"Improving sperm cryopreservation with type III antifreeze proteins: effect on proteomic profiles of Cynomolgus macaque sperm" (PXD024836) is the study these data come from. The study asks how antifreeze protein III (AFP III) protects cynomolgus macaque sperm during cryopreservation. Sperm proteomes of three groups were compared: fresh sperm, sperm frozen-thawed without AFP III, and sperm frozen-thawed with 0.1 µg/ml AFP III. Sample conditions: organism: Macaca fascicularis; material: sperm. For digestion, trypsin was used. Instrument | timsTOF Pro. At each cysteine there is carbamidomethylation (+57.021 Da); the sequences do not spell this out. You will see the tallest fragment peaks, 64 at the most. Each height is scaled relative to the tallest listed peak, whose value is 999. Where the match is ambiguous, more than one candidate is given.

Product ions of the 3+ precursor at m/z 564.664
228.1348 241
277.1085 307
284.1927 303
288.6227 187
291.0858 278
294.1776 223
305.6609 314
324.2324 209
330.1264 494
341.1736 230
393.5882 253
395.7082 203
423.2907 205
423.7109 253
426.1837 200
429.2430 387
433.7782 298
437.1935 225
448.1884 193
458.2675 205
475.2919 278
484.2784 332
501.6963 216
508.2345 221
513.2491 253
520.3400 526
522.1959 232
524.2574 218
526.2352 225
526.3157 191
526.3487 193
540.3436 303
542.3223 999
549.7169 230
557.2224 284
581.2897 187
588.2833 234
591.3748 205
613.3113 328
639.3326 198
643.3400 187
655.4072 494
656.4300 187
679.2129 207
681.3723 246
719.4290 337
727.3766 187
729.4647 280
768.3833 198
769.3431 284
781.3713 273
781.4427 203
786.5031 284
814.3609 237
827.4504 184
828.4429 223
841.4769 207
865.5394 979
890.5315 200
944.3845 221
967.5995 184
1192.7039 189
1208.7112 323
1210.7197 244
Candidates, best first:
- GLLAEELTPLILAT[Dehydrated]QK (35%)
- other (65%)
Fragment annotation: {"429.2430": "y4", "542.3223": "y5", "655.4072": "y6", "865.5394": "y8", "540.3436": "y10++", "1208.7112": "y11", "284.1927": "b3", "484.2784": "b5", "613.3113": "b6", "827.4504": "b8", "341.1736": "y3-NH3", "475.2919": "y9-NH3++", "330.1264": "int. AEE"}